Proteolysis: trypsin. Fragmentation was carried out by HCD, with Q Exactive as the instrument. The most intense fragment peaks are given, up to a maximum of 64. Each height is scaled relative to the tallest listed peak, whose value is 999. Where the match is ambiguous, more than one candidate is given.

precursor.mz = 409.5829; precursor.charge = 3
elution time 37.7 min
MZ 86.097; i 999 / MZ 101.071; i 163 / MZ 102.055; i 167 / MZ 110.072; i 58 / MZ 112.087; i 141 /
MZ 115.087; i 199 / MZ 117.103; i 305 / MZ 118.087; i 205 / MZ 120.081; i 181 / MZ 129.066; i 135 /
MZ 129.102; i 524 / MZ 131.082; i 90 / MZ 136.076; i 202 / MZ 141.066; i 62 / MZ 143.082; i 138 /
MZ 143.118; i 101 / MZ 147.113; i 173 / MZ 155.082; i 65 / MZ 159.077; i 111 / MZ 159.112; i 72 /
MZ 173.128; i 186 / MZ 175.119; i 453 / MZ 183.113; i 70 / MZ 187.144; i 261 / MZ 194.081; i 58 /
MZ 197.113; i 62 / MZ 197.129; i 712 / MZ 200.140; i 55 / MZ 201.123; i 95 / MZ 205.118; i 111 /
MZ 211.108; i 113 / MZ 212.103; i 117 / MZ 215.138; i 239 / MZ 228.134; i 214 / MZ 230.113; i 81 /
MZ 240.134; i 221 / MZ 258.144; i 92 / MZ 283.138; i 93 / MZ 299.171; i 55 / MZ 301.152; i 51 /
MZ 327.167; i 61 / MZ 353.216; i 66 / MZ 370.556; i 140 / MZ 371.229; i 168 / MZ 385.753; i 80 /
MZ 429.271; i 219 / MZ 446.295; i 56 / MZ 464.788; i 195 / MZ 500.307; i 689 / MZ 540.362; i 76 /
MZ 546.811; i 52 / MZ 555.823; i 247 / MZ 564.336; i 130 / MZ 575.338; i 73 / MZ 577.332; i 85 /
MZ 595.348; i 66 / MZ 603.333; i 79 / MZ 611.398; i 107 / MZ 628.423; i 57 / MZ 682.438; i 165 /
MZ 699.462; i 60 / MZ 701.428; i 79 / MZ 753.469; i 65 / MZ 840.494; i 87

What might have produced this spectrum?
* VQAASAAALLRR, probability 0.99

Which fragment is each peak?
86.097 (imm. L/I) | 500.307 (y10++) | 175.119 (y1) | 555.823 (y11-NH3++) | 429.271 (y8++) | 228.134 (b2) | 464.788 (y9++) | 682.438 (y6-NH3) | 101.071 (imm. Q) | 112.087 (imm. R-NH3) | 564.336 (y11++) | 212.103 (int AAS-H2O) | 211.108 (b2-NH3) | 611.398 (y5-NH3) | 230.113 (int AAS) | 385.753 (y7++) | 540.362 (y4-NH3) | 753.469 (y7-NH3) | 699.462 (y6) | 628.423 (y5) | 200.140 (a2) | 299.171 (b3) | 301.152 (int AASA)

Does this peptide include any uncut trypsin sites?
Missed cleavage count: 1; located after R11.

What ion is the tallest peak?
Ion imm. L/I is the peak at m/z 86.097: the immonium ion of leucine or isoleucine.

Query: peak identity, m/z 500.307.
The ion observed at m/z 500.307 is y10++. It represents the last 10 residues (AASAAALLRR), charge 2+.